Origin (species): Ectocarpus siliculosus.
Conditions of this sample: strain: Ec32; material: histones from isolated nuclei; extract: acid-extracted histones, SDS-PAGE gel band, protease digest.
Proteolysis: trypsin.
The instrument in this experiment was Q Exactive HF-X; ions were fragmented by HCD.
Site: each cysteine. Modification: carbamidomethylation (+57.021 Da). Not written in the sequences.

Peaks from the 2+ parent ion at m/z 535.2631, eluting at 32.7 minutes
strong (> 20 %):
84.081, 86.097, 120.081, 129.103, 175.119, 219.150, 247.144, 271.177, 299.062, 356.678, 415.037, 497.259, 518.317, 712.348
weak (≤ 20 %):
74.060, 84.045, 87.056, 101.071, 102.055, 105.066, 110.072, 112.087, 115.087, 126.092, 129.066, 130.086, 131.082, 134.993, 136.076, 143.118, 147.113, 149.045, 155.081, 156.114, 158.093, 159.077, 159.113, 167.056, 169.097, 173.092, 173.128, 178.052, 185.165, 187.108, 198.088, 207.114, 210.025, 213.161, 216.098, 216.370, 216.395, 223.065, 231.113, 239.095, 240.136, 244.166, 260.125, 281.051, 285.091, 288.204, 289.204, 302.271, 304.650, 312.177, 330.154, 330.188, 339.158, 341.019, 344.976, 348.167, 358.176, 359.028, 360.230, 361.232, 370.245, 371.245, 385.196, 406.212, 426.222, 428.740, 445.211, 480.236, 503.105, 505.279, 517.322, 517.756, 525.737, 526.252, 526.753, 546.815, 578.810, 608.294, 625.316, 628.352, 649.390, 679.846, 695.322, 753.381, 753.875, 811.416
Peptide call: [-17.0265]-QFVSQANHR - very strong, 99%
Mods: cyclisation to pyroglutamate on the N-terminus
Elemental formula: C46H68N16O14
Calculated monoisotopic mass: 1068.5101 Da
Explained intensity: 39%
Bond coverage: 7 of 8
Protein: Uncharacterized protein (Esi_0133_0038, D7FJD9)
Species: Ectocarpus siliculosus
Precursor neutral mass: 1068.512 Da
Order not fixed by the main ion series: Q1-F2
Peaks accounted for: y1 (175.119) | y6 (712.348) | imm(F) (120.081) | y4 (497.259) | y6(2+) (356.678) | imm(H) (110.072) | y5 (625.316) | b3 (358.176) | y3 (426.222) | y7(2+) (406.212) | y6-NH3 (695.322) | a2 (231.113) | imm(R-NH3) (112.087) | y2 (312.177) | y1-NH3 (158.093) | imm(Q) (101.071) | prec-NH3(2+) (526.753) | b4 (445.211) | a1 (84.045) | prec-H2O(2+) (526.252) | y5-NH3(2+) (304.650) | imm(N) (87.056) | y5-NH3 (608.294) | y4-NH3 (480.236) | y7 (811.416) | y6-NH3(2+) (348.167)